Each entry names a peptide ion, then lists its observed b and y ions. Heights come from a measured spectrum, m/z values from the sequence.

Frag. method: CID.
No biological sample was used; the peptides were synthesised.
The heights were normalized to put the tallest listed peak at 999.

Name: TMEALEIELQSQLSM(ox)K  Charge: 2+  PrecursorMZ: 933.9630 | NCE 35
294.148: 70 [y2]
362.138: 20 [b3]
381.180: 400 [y3]
433.175: 30 [b4]
494.264: 270 [y4]
540.274: 10 [y9^2]
546.259: 70 [b5]
622.323: 190 [y5]
675.302: 220 [b6]
709.355: 999 [y6]
717.879: 10 [y12^2]
788.386: 280 [b7]
817.919: 60 [y14^2]
837.413: 480 [y7]
883.439: 30 [y15^2]
917.428: 390 [b8]
950.498: 450 [y8]
1030.513: 420 [b9]
1079.540: 679 [y9]
1158.571: 529 [b10]
1192.624: 400 [y10]
1245.603: 240 [b11]
1321.667: 330 [y11]
1373.662: 220 [b12]
1434.751: 80 [y12]
1486.746: 659 [b13]
1505.788: 40 [y13]
1573.778: 100 [b14]
1634.831: 20 [y14]
1720.813: 90 [b15]

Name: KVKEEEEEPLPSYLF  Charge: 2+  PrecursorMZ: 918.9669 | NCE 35
606.311: 20 [b10^2]
614.351: 30 [b5]
626.318: 430 [y5]
654.838: 10 [b11^2]
698.354: 20 [b12^2]
739.403: 10 [y6]
743.393: 50 [b6]
779.885: 380 [b13^2]
836.455: 999 [y7]
854.919: 20 [y14^2]
872.436: 130 [b7]
965.498: 70 [y8]
1001.479: 380 [b8]
1094.540: 20 [y9]
1098.531: 20 [b9]
1211.615: 829 [b10]
1223.583: 10 [y10]
1308.668: 20 [b11]
1352.626: 10 [y11]
1395.700: 30 [b12]
1481.668: 20 [y12]
1558.764: 20 [b13]
1609.763: 30 [y13]

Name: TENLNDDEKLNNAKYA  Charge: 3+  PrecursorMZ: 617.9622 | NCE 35
231.098: 70 [b2]
253.118: 20 [y2]
345.140: 30 [b3]
452.250: 10 [y4]
458.225: 30 [b4]
525.783: 60 [y9^2]
566.293: 20 [y5]
572.267: 20 [b5]
583.296: 50 [y10^2]
640.810: 30 [y11^2]
680.336: 30 [y6]
697.831: 160 [y12^2]
754.373: 90 [y13^2]
793.420: 20 [y7]
800.384: 20 [b14^2]
802.321: 20 [b7]
811.394: 999 [y14^2]
875.916: 20 [y15^2]
881.916: 60 [b15^2]

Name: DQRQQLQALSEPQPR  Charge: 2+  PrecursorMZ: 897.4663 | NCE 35
497.283: 100 [y4]
713.358: 20 [y6]
810.410: 10 [b14^2]
826.442: 10 [y7]
839.953: 999 [y14^2]
1025.537: 10 [y9]
1138.621: 10 [y10]
1297.650: 70 [b11]
1394.739: 20 [y12]

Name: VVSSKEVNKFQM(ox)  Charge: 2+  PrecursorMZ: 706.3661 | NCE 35
286.176: 48 [b3]
294.112: 159 [y2]
441.180: 238 [y3]
456.218: 16 [y7^2]
501.303: 143 [b5]
520.266: 127 [y8^2]
559.814: 48 [b10^2]
563.782: 270 [y9^2]
569.275: 238 [y4]
607.298: 999 [y10^2]
623.843: 650 [b11^2]
630.346: 380 [b6]
656.832: 238 [y11^2]
683.318: 856 [y5]
729.414: 285 [b7]
782.387: 587 [y6]
843.457: 222 [b8]
911.429: 729 [y7]
971.552: 365 [b9]
1039.524: 127 [y8]
1118.620: 333 [b10]
1126.556: 79 [y9]
1213.588: 285 [y10]
1246.679: 159 [b11]

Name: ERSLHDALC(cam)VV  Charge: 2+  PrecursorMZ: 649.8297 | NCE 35
217.155: 10 [y2]
369.680: 30 [b6^2]
373.183: 30 [b3]
377.185: 80 [y3]
405.199: 90 [b7^2]
461.741: 200 [b8^2]
486.267: 40 [b4]
490.269: 20 [y4]
541.756: 939 [b9^2]
561.307: 20 [y5]
585.308: 30 [y10^2]
591.290: 999 [b10^2]
623.326: 110 [b5]
676.333: 10 [y6]
738.353: 100 [b6]
809.390: 90 [b7]
813.392: 30 [y7]
922.474: 240 [b8]
1013.508: 10 [y9]
1082.505: 40 [b9]

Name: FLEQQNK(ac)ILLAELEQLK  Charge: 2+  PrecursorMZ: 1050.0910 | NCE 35
388.255: 60 [y3]
390.202: 30 [b3]
517.298: 130 [y4]
518.261: 80 [b4]
528.819: 10 [y9^2]
578.822: 20 [b9^2]
630.382: 260 [y5]
635.364: 40 [b10^2]
646.320: 80 [b5]
670.413: 20 [y11^2]
727.435: 30 [y12^2]
735.404: 30 [b12^2]
759.425: 519 [y6]
760.362: 250 [b6]
791.464: 50 [y13^2]
791.946: 20 [b13^2]
830.462: 999 [y7]
855.493: 260 [y14^2]
856.467: 70 [b14^2]
920.496: 150 [b15^2]
930.468: 190 [b7]
943.546: 719 [y8]
976.557: 110 [y16^2]
977.038: 110 [b16^2]
1043.552: 20 [b8]
1056.630: 390 [y9]
1156.636: 260 [b9]
1169.714: 509 [y10]
1269.720: 350 [b10]
1339.820: 160 [y11]
1340.757: 370 [b11]
1453.862: 270 [y12]
1469.800: 110 [b12]
1581.921: 150 [y13]
1582.884: 220 [b13]
1709.980: 20 [y14]
1711.927: 40 [b14]
1839.022: 10 [y15]
1839.985: 40 [b15]
1953.069: 10 [b16]

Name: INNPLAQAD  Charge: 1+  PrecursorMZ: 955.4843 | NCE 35
404.178: 10 [y4]
439.230: 20 [b4]
552.314: 90 [b5]
614.314: 529 [y6]
623.351: 410 [b6]
728.357: 230 [y7]
751.410: 959 [b7]
822.447: 999 [b8]
842.400: 20 [y8]